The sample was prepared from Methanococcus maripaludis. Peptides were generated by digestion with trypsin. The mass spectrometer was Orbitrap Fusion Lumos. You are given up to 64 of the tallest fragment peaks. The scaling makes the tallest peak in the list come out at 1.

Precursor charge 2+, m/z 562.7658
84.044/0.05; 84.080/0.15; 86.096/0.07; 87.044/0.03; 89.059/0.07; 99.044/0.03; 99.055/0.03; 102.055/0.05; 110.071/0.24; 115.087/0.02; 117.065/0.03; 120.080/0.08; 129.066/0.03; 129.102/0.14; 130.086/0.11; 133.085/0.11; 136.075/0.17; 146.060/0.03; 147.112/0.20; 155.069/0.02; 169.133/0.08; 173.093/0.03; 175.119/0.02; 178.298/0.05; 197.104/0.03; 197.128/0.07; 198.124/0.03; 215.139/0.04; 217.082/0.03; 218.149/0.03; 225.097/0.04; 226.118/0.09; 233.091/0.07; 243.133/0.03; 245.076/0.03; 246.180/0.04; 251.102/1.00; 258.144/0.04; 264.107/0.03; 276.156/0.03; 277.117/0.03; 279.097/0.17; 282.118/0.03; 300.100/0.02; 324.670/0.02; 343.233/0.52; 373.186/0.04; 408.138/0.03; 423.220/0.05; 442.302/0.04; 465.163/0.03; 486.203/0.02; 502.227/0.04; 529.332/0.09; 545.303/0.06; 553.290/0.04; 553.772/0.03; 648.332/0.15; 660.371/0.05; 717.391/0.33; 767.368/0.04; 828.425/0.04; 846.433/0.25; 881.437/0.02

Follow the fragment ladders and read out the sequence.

Precursor (2+) at m/z 562.7658: neutral mass 1123.517 Da.

y series read C-terminus first; origin at water plus a proton (19.018):
y1 147.112: +128.094 = K
y2 246.180: +99.068 = V
y3 343.233: +97.053 = P
y4 442.302: +99.069 = V
y5 529.332: +87.030 = S
y6 660.371: +131.039 = M
y7 717.391: +57.020 = G
y8 846.433: +129.042 = E
Last y ion to MH+: 278.09 = a gap (could be D + Y, or F + M, or M + M(+15.99), in either order)

Reading from the N-terminal end, the b series starts at a proton (1.007):
b2 279.097: +278.090 = a gap (could be D + Y, or F + M, or M + M(+15.99), in either order)
b3 408.138: +129.041 = E
b4 465.163: +57.025 = G

Sequence with mass gaps: [278.090 Da]EGMSVPVK.

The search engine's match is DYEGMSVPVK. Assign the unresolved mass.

278.090 Da is DY, whose residues add up to 278.090.
The peptide's calculated mass is 1123.522 Da.

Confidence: 99%
Annotated peaks:
y1: 147.112
y2: 246.180
y3: 343.233
y4: 442.302
y5: 529.332
y6: 660.371
y7: 717.391
y8: 846.433
b2: 279.097
b3: 408.138
b4: 465.163
y1-H2O: 129.102
y1-NH3: 130.086
y8-H2O: 828.425
a2: 251.102
int VP-CO: 169.133
int VP: 197.128
immonium E-H2O: 84.044
immonium K-NH3: 84.080
immonium E: 102.055
immonium Y: 136.075